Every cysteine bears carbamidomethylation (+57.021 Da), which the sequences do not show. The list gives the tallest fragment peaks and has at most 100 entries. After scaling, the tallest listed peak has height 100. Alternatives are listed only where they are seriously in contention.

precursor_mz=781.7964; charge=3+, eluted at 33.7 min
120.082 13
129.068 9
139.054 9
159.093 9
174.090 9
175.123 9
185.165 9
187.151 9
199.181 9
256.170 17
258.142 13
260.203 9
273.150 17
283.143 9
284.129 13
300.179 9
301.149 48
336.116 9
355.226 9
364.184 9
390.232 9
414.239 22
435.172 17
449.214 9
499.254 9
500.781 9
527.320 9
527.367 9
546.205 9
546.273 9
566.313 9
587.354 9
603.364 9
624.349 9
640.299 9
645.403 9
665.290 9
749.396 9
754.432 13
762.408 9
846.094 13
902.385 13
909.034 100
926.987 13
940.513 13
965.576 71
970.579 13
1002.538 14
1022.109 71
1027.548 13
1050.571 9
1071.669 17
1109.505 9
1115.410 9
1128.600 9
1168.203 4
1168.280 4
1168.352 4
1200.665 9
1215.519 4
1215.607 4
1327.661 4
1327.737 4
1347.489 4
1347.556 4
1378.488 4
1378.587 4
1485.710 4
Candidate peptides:
- NSVILPLVNGTIRPIDNPLGLK [90%]
Modifications: none; Formula: C106H183N29O30; Monoisotopic mass: 2342.3686 Da; Intensity explained: 45%; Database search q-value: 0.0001; Precursor neutral mass: 2342.367 Da; Order taken from the database: N1-S2, P6-V8, N9-N17, P18-K22
Peak assignments: 754.432 is y14++, 965.576 is y18++, 1022.109 is y19++, 1071.669 is y20++, 301.149 is b3+, 414.239 is b4+, 527.320 is b5+, 909.034 is b17++, 283.143 is b3-H2O+, 284.129 is b3-NH3+, 174.090 is a2+, 273.150 is a3+

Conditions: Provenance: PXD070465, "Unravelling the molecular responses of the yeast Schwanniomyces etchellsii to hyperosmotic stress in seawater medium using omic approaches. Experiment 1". Sample conditions: organism: Schwanniomyces etchellsii; strain: CECT 11406; material: yeast cells. The proteins were cleaved with trypsin. The instrument in this experiment was TripleTOF 6600+.